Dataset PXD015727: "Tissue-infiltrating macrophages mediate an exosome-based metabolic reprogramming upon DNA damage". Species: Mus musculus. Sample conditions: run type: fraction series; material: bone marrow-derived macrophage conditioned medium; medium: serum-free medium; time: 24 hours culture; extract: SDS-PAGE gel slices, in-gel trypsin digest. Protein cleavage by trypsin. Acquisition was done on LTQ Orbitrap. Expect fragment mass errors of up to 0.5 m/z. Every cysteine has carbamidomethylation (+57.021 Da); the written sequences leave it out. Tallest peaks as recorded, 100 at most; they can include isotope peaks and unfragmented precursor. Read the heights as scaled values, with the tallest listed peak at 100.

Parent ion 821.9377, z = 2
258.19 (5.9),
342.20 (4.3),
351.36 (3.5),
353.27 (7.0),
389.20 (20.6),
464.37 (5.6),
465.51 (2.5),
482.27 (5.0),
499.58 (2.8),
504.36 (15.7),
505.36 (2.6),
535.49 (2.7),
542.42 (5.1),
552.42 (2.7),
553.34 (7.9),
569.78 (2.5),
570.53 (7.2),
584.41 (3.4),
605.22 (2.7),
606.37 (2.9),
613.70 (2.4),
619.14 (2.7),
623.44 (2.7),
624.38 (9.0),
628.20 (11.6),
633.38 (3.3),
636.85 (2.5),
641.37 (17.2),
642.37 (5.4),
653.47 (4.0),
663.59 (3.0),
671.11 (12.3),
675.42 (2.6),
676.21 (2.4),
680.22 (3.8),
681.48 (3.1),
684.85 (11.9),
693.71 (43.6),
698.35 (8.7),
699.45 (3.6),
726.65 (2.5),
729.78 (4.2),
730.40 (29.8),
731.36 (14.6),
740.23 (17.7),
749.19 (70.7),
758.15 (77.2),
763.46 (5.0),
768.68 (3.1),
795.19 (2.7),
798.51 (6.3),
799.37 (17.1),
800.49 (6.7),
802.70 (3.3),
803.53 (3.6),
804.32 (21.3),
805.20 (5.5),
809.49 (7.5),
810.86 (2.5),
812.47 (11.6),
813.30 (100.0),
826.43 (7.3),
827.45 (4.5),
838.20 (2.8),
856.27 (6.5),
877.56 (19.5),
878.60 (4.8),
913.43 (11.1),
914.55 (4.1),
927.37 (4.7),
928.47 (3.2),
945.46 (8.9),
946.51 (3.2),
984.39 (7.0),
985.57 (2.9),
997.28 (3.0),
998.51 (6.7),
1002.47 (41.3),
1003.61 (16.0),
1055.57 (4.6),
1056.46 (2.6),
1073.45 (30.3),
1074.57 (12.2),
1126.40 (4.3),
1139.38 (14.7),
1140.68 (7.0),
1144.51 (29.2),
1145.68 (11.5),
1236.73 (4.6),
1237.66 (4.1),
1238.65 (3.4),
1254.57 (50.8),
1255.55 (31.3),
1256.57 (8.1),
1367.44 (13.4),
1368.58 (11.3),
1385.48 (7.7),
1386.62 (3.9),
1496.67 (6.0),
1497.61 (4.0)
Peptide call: KELQAAGKSPEDLEK
Match probability: 99%
Modifications: none
Formula: C70H119N19O26
Theoretical neutral mass: 1641.8574 Da
Observed mass: 1641.861 Da
Order not fixed by the main ion series: L3-Q4, L13-K15
Interpreted peaks: y3 = 389.20, y4 = 504.36, y5 = 633.38, y6 = 730.40, y8 = 945.46, y9 = 1002.47, y10 = 1073.45, y11 = 1144.51, y13(2+) = 693.71, y14(2+) = 758.15, b6 = 641.37, b7 = 698.35, b8 = 826.43, b9 = 913.43, b11 = 1139.38, b12 = 1254.57, y7-18 = 799.37, y8-18 = 927.37, y9-18 = 984.39, y10-18 = 1055.57, b3-18 = 353.27, b4-17 = 482.27, b5-17 = 553.34, b6-18 = 623.44, b6-17 = 624.38, b8-17 = 809.49, a5 = 542.42, b14(2+) or y14-18(2+) = 749.19, p-18(2+) = 813.30, y4 M+1 = 505.36, b6 M+1 = 642.37, b7 M+1 = 699.45, y6 M+1 = 731.36, y7-18 M+1 = 800.49, b8 M+1 = 827.45, b9 M+1 = 914.55, y8 M+1 = 946.51, y9 M+1 = 1003.61, y10 M+1 = 1074.57, y11 M+1 = 1145.68, b12 M+1 = 1255.55